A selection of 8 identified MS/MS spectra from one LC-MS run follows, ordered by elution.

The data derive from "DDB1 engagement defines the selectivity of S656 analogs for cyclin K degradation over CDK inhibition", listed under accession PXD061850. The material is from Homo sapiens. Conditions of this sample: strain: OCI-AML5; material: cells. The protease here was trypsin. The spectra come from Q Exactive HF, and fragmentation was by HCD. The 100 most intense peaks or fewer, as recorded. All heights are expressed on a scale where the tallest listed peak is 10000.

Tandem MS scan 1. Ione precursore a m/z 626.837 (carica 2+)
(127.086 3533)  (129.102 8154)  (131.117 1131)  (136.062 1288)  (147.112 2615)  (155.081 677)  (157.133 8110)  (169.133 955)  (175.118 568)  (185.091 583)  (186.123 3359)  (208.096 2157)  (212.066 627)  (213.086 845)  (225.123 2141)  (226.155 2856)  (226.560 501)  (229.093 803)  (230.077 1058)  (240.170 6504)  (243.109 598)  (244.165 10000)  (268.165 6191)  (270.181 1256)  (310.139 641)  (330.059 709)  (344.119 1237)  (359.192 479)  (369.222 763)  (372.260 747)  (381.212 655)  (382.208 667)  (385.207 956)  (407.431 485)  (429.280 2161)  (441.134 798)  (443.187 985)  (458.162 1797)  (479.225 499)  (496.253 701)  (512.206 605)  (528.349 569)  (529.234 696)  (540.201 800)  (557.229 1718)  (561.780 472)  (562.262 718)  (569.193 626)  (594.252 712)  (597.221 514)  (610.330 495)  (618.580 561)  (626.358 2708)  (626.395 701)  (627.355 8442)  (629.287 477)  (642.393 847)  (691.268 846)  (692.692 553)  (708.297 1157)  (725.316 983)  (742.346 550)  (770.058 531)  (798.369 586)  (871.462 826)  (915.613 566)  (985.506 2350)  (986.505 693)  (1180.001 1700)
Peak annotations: y1 at 147.11, y2 at 244.17, y3 at 372.26, y4 at 429.28, y5 at 528.35, y6 at 642.39, y8 at 871.46, y9 at 985.51, b2 at 268.17, b3 at 382.21, b4 at 496.25, b6 at 725.32, y1-H2O at 129.10, y2-H2O at 226.16, b4-NH3 at 479.23, b5-NH3 at 594.25, b6-NH3 at 708.30, a2 at 240.17, internal NND at 344.12, internal NDNV at 443.19, internal NNDN at 458.16, y9 iso1 at 986.51
Possible identities:
#1 [Delta:H(2)C(2)]-IQNNDNVGKPK - probable
Calculated mass: 1251.6571 Da | Matched intensity: 47% | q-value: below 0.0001 | From protein: Serine/arginine-rich splicing factor 4 (SRSF4, Q08170) | Location: 277-287 | Measured neutral mass: 1251.659 Da

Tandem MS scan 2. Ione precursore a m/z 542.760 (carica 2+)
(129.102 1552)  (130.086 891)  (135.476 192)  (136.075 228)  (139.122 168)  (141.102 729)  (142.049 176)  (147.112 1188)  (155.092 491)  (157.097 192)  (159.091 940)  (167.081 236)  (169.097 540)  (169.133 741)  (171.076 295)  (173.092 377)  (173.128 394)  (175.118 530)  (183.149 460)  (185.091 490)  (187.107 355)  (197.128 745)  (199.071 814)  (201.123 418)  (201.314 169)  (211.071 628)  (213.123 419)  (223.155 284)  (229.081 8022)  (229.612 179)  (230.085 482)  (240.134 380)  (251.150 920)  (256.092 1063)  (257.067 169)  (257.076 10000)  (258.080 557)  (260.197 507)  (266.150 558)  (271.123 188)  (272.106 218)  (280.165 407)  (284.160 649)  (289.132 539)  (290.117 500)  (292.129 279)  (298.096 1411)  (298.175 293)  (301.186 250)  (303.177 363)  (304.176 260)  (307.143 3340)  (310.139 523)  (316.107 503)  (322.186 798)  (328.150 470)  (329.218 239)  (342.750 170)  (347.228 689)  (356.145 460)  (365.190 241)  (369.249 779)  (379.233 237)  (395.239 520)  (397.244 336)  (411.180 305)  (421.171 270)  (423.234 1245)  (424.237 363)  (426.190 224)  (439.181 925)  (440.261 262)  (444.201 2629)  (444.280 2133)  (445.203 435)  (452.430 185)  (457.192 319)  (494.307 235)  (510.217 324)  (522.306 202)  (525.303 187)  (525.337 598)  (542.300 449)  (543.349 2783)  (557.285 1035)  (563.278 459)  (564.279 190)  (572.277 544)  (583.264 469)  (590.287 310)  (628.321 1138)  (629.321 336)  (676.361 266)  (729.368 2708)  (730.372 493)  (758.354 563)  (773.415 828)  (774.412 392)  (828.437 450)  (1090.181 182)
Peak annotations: y1 at 147.11, y2 at 307.14, y3 at 444.20, y4 at 557.29, y5 at 628.32, y6 at 729.37, y6^2 at 365.19, y7 at 828.44, b1 at 142.05, b2 at 257.08, b3 at 356.15, b4 at 457.19, y1-H2O at 129.10, y1-NH3 at 130.09, y2-H2O at 289.13, y2-NH3 at 290.12, y3-H2O at 426.19, b4-H2O at 439.18, b5-H2O at 510.22, a2 at 229.08, a3 at 328.15, internal TA at 173.09, internal VT-CO at 173.13, internal VT at 201.12, internal LH-CO at 223.16, internal LH at 251.15, internal HC[Carbamidomethyl] at 298.10, internal ALH at 322.19, internal LHC[Carbamidomethyl] at 411.18, internal TALH at 423.23, a2 iso1 at 230.09, b2 iso1 at 258.08, internal TALH iso1 at 424.24, y3 iso1 at 445.20, y5 iso1 at 629.32, y6 iso1 at 730.37
Possible identities:
#1 [Delta:H(2)C(2)]-DDVTALHC[Carbamidomethyl]K - probable
Calculated mass: 1083.5019 Da | Matched intensity: 60% | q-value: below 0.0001 | From protein: Signal recognition particle subunit SRP72 (SRP72, O76094) | Location: 43-51 | Measured neutral mass: 1083.505 Da

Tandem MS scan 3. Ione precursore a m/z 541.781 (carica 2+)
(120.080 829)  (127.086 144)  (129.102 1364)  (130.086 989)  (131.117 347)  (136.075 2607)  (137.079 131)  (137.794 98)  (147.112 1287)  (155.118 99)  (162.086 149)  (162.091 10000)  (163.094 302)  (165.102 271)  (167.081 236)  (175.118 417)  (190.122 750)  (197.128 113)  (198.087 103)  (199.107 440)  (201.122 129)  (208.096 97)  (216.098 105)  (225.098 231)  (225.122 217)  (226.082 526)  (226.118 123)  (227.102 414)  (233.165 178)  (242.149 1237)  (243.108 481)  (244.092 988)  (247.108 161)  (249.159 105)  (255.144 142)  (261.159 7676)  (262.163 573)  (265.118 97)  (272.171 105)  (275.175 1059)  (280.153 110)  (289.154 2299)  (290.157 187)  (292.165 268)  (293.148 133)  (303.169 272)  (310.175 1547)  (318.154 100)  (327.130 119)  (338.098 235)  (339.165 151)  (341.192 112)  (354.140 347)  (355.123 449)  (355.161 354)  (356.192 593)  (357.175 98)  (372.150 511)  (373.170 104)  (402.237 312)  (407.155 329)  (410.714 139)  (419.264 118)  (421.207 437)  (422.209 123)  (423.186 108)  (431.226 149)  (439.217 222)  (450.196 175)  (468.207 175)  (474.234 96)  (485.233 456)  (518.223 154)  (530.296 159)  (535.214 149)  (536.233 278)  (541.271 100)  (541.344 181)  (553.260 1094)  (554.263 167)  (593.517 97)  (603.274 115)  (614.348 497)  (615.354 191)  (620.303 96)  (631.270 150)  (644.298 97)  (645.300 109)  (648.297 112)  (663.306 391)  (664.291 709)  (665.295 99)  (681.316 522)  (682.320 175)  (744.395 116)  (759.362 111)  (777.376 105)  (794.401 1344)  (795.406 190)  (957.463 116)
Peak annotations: y1 at 147.11, y2 at 310.18, y3 at 439.22, y4 at 553.26, y5 at 681.32, y6 at 794.40, y7 at 957.46, b2 at 289.15, b3 at 402.24, b4 at 530.30, y1-H2O at 129.10, y1-NH3 at 130.09, y2-H2O at 292.17, y2-NH3 at 293.15, y3-H2O at 421.21, y4-NH3 at 536.23, y5-H2O at 663.31, y5-NH3 at 664.29, y6-NH3 at 777.38, a2 at 261.16, internal NE-CO at 216.10, internal NE-H2O at 226.08, internal LQ at 242.15, internal QN at 243.11, internal NE at 244.09, internal QNE-H2O at 354.14, internal LQN at 356.19, internal QNE at 372.15, internal NEY at 407.16, internal LQNE at 485.23, internal QNEY at 535.21, imm Y at 136.08, imm Y iso1 at 137.08, a2 iso1 at 262.16, b2 iso1 at 290.16, y3-H2O iso1 at 422.21, y4 iso1 at 554.26, y5-NH3 iso1 at 665.30, y5 iso1 at 682.32, y6 iso1 at 795.41
Possible identities:
#1 [Delta:H(2)C(2)]-VYLQNEYK - probable
Calculated mass: 1081.5444 Da | Matched intensity: 58% | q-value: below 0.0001 | From protein: Leucine-rich PPR motif-containing protein, mitochondrial (LRPPRC, P42704) | Location: 171-178 | Measured neutral mass: 1081.547 Da

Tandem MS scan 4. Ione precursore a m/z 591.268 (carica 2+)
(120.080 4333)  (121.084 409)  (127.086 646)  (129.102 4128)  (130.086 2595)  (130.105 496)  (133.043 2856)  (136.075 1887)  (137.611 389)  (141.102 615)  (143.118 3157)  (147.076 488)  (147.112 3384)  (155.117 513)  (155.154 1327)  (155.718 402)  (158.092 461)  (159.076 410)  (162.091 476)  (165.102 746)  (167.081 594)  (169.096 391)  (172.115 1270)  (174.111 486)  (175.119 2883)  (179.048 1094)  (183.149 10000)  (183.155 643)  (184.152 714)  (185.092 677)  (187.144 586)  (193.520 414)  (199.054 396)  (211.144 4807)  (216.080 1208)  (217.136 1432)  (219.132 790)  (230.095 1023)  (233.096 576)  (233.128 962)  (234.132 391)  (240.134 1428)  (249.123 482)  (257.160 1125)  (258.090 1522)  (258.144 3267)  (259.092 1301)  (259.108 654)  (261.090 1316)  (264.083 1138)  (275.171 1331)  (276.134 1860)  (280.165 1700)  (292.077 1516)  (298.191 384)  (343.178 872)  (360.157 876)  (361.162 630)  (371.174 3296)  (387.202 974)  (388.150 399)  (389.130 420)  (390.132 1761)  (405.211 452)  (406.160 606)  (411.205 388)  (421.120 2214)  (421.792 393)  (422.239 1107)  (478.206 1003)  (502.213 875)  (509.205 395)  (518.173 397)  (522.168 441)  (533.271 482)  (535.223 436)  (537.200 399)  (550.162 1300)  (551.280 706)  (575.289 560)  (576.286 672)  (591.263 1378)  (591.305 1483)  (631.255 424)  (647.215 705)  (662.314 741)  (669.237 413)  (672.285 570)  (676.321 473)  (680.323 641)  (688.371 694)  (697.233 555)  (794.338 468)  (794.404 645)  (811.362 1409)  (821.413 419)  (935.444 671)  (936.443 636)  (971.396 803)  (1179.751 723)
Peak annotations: y1 at 147.11, y2 at 275.17, y3 at 422.24, y4 at 551.28, y5 at 680.32, y6 at 811.36, y7 at 971.40, b2 at 211.14, b3 at 371.17, b4 at 502.21, b5 at 631.26, y1-H2O at 129.10, y1-NH3 at 130.09, y2-H2O at 257.16, y2-NH3 at 258.14, y3-NH3 at 405.21, y4-H2O at 533.27, y5-H2O at 662.31, y6-NH3 at 794.34, a2 at 183.15, a3 at 343.18, internal EEF-H2O at 388.15, internal MEE at 390.13, internal EEF at 406.16, internal C[Carbamidomethyl]ME at 421.12, internal MEEF at 537.20, internal C[Carbamidomethyl]MEE at 550.16, imm F at 120.08, imm C(cam) at 133.04, imm F iso1 at 121.08, y1-H2O iso1 at 130.11, a2 iso1 at 184.15
Possible identities:
#1 [Delta:H(2)C(2)]-LAC[Carbamidomethyl]MEEFQK - probable
Calculated mass: 1180.5257 Da | Matched intensity: 50% | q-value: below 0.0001 | From protein: Cytoskeleton-associated protein 5 (CKAP5, Q14008) | Location: 617-625 | Measured neutral mass: 1180.521 Da

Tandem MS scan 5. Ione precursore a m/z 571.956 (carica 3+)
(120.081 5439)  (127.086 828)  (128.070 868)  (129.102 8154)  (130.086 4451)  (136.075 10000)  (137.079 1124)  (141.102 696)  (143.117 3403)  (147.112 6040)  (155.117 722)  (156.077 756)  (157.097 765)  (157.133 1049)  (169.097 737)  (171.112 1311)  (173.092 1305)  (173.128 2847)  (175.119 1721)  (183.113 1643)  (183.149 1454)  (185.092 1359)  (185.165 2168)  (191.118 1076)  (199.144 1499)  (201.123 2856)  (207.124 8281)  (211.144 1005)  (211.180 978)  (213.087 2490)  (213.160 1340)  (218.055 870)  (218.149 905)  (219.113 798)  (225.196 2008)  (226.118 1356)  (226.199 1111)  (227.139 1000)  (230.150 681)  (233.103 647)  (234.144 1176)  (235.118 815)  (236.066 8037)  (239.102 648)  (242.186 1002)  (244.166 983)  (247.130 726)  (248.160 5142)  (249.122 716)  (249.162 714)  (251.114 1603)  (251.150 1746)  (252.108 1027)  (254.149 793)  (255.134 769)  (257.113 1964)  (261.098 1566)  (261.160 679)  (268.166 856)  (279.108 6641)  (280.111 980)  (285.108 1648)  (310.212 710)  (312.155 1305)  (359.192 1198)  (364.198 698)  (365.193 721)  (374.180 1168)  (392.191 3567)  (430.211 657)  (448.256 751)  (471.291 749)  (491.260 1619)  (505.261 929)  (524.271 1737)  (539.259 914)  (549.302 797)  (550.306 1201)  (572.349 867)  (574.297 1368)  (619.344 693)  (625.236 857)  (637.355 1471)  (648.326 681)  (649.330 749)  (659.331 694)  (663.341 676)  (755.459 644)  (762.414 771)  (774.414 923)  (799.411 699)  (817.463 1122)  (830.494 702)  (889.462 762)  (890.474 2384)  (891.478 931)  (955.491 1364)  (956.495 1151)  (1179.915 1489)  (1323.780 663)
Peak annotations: y1 at 147.11, y2 at 248.16, y4 at 524.27, y5 at 637.36, y6 at 774.41, b2 at 279.11, b3 at 392.19, b4 at 491.26, b6 at 663.34, b9^2 at 539.26, y1-H2O at 129.10, y1-NH3 at 130.09, y2-H2O at 230.15, y3-H2O at 359.19, y5-H2O at 619.34, b2-H2O at 261.10, b3-H2O at 374.18, b5-H2O at 574.30, a2 at 251.11, a3 at 364.20, internal NHL at 365.19, imm F at 120.08, imm Y at 136.08, imm Y iso1 at 137.08, y2 iso1 at 249.16, b2 iso1 at 280.11
Possible identities:
#1 [Delta:H(2)C(2)]-DHLVTAYNHLFETK - probable
Calculated mass: 1712.8522 Da | Matched intensity: 41% | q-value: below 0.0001 | From protein: Peptidyl-prolyl cis-trans isomerase FKBP3 (FKBP3, Q00688) | Location: 57-70 | Measured neutral mass: 1712.846 Da

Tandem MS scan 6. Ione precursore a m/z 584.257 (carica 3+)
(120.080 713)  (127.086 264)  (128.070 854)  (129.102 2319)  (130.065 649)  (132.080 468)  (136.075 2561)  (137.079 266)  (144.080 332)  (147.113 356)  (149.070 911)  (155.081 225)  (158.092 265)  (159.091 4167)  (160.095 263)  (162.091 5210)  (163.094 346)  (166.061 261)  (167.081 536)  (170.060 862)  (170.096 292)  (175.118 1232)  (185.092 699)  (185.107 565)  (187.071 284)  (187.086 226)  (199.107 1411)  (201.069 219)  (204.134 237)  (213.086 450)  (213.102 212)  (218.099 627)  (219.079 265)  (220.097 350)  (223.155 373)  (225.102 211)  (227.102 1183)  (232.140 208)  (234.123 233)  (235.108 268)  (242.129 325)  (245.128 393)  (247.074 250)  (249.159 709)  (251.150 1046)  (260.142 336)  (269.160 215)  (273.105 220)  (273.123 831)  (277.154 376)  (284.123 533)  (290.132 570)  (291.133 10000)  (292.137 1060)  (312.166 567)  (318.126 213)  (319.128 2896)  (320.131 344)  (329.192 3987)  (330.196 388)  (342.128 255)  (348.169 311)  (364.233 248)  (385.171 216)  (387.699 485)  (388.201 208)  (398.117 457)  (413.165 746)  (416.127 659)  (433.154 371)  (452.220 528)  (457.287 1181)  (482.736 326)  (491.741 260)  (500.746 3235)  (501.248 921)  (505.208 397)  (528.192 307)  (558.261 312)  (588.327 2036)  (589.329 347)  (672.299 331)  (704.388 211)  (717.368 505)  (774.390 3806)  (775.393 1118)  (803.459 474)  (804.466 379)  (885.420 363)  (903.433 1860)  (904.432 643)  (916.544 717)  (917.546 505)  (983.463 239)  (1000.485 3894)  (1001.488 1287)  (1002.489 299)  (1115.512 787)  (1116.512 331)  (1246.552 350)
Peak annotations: y1 at 175.12, y2 at 232.14, y3 at 329.19, y4 at 457.29, y5 at 588.33, y6 at 717.37, y7 at 774.39, y7^2 at 387.70, y8 at 903.43, y8^2 at 452.22, y9 at 1000.49, y9^2 at 500.75, y10 at 1115.51, y10^2 at 558.26, y11 at 1246.55, b2 at 319.13, b3 at 505.21, y1-NH3 at 158.09, y3-NH3 at 312.17, y8-H2O at 885.42, y9-NH3 at 983.46, y9-H2O^2 at 491.74, a1 at 128.07, a2 at 291.13, internal PG-CO at 127.09, internal PG at 155.08, internal DP-CO at 185.09, internal EG at 187.07, internal PE-CO at 199.11, internal DP at 213.09, internal MD-CO at 219.08, internal PE at 227.10, internal MD at 247.07, internal MK at 260.14, internal PEG at 284.12, internal WM-CO at 290.13, internal WM at 318.13, internal DPE at 342.13, internal PEGE at 413.17, internal WMD at 433.15, internal PEGEMK at 672.30, imm Y at 136.08, imm W at 159.09, imm Y iso1 at 137.08, imm W iso1 at 160.10, a2 iso1 at 292.14, b2 iso1 at 320.13, y3 iso1 at 330.20, y7^2 iso1 at 388.20, y9^2 iso1 at 501.25, y5 iso1 at 589.33, y7 iso1 at 775.39, y8 iso1 at 904.43, y9 iso1 at 1001.49, y9 iso2 at 1002.49, y10 iso1 at 1116.51
Possible identities:
#1 [Delta:H(2)C(2)]-EYWMDPEGEMKPGR - probable
Calculated mass: 1749.7491 Da | Matched intensity: 71% | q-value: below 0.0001 | From protein: Activated RNA polymerase II transcriptional coactivator p15 (SUB1, P53999) | Location: 87-100 | Measured neutral mass: 1749.749 Da

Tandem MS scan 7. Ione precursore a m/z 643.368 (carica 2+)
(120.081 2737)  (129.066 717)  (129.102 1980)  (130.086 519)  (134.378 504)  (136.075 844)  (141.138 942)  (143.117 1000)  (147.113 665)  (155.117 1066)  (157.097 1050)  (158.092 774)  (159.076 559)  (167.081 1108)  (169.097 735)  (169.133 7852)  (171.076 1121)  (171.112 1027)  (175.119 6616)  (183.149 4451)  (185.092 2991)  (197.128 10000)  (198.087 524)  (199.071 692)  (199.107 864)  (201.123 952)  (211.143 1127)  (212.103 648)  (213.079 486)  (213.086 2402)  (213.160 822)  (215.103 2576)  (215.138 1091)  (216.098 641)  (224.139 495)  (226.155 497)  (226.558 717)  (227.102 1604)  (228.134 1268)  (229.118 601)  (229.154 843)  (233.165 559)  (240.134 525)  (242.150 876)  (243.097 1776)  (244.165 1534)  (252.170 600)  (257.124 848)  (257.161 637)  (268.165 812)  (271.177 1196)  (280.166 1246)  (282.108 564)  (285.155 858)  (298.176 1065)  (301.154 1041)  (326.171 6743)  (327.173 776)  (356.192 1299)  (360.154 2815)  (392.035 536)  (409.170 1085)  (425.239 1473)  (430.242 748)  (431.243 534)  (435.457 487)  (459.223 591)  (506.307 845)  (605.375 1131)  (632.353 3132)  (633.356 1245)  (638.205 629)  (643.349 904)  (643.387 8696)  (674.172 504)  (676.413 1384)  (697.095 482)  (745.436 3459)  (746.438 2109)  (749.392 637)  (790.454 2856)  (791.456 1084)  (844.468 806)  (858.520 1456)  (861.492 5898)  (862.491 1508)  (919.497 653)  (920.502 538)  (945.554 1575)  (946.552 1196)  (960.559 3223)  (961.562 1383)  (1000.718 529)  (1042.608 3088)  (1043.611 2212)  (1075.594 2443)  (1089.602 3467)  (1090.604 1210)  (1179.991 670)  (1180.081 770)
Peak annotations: y1 at 175.12, y4 at 506.31, y5 at 605.38, y6 at 676.41, y7 at 790.45, y8 at 861.49, y9 at 960.56, y10 at 1089.60, b2 at 197.13, b3 at 326.17, b4 at 425.24, y1-NH3 at 158.09, y2-NH3 at 271.18, y8-NH3 at 844.47, a2 at 169.13, a3 at 298.18, internal VA-CO at 143.12, internal VA at 171.11, internal EV-CO at 201.12, internal EV at 229.12, internal AVA at 242.15, internal ANA at 257.12, internal VAN at 285.16, internal VANA at 356.19, imm F at 120.08, b3 iso1 at 327.17, y7 iso1 at 791.46, y8 iso1 at 862.49, y9 iso1 at 961.56, y10 iso1 at 1090.60
Possible identities:
#1 [Delta:H(2)C(2)]-VAEVANAVAFIR - probable
Calculated mass: 1284.7190 Da | Matched intensity: 44% | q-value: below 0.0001 | From protein: ATP-binding cassette sub-family B member 10, mitochondrial (ABCB10, Q9NRK6) | Location: 606-617 | Measured neutral mass: 1284.721 Da

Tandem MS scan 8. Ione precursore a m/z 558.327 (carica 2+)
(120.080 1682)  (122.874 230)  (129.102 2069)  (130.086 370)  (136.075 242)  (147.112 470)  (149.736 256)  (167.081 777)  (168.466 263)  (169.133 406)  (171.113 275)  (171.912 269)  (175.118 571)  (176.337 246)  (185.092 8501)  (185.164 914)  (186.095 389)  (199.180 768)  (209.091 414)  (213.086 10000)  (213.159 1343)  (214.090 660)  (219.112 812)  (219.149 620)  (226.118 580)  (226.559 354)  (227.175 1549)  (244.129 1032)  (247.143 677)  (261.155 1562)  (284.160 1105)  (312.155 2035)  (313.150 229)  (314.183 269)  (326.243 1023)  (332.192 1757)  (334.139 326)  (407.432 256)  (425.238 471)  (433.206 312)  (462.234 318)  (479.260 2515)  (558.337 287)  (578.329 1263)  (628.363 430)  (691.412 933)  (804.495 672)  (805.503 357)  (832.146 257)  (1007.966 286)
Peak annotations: y1 at 147.11, y2 at 261.16, y3 at 332.19, y4 at 479.26, y5 at 578.33, y6 at 691.41, y7 at 804.50, b2 at 213.09, b3 at 312.16, b4 at 425.24, y1-H2O at 129.10, y1-NH3 at 130.09, y2-NH3 at 244.13, y3-H2O at 314.18, y4-NH3 at 462.23, a2 at 185.09, a3 at 284.16, internal AV at 171.11, internal VL-CO at 185.16, internal LL-CO at 199.18, internal VL at 213.16, internal FA at 219.11, internal VF-CO at 219.15, internal LL at 227.18, internal VF at 247.14, internal VLL at 326.24, imm F at 120.08, a2 iso1 at 186.10, b2 iso1 at 214.09, y7 iso1 at 805.50
Possible identities:
#1 [Delta:H(2)C(2)]-DAVLLVFANK - probable
Calculated mass: 1114.6386 Da | Matched intensity: 87% | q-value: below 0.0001 | Measured neutral mass: 1114.639 Da